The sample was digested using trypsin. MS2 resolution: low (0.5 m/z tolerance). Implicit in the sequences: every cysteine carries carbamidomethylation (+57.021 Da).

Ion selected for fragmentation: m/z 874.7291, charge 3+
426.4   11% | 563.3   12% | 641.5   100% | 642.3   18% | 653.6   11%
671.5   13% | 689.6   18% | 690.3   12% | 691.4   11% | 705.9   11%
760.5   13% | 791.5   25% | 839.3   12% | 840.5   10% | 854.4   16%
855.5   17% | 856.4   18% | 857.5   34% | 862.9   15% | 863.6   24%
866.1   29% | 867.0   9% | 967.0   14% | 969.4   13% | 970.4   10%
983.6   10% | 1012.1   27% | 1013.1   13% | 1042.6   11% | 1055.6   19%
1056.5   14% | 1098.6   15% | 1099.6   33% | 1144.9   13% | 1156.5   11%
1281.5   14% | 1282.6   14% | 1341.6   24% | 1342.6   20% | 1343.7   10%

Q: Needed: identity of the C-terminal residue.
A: R (arginine).

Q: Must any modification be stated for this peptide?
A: No modifications to list.

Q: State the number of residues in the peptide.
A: It has 24 residues.

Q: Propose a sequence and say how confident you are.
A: LAQLSSGPTGEGNEPSQDYQDLCR 99%

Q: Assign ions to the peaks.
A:
y4+: 563.3
y6+: 854.4
y7+: 969.4
y10+: 1281.5
y10++: 641.5
y11++: 705.9
y13++: 791.5
y17++: 983.6
y18++: 1012.1
y19++: 1055.6
b4+: 426.4
b9+: 855.5
b12+: 1098.6
b14+: 1341.6
b14++: 671.5
b22++: 1144.9
y10+ isotope: 1282.6
b14+ isotope: 1342.6

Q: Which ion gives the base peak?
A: The peak at m/z 641.5 comes from y10++, that is, the last 10 residues (PSQDYQDLCR), charge 2+.

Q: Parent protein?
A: Receptor-type tyrosine-protein phosphatase N2 (CGI_10018007, K1QUM1), residues 645 to 668 (other genes whose proteins hold it: 1).